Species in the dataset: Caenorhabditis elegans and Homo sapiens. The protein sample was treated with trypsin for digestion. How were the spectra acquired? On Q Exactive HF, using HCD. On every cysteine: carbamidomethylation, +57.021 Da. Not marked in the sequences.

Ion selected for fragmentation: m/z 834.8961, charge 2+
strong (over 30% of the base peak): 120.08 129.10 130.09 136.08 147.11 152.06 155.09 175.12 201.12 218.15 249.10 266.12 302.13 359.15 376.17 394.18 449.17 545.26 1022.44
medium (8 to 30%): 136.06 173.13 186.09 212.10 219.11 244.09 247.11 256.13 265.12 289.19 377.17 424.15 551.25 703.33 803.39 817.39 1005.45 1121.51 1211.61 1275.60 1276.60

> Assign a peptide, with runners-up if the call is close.
HQQPWNDVIM(ox)DAAK, high

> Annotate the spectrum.
| m/z | ion |
|---|---|
| 129.10 | y1-H2O |
| 130.09 | y1-NH3 |
| 147.11 | y1 |
| 201.12 | y2-NH3 |
| 218.15 | y2 |
| 249.10 | b2-NH3 |
| 266.12 | b2 |
| 289.19 | y3 |
| 376.17 | b3-H2O |
| 394.18 | b3 |
| 551.25 | y5 |
| 1005.45 | b8 |
| 1275.60 | y11 |
| 1276.60 | y11 isotope |

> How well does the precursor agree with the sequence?
The m/z should be 834.8936 in theory, so the error is +3.0 ppm.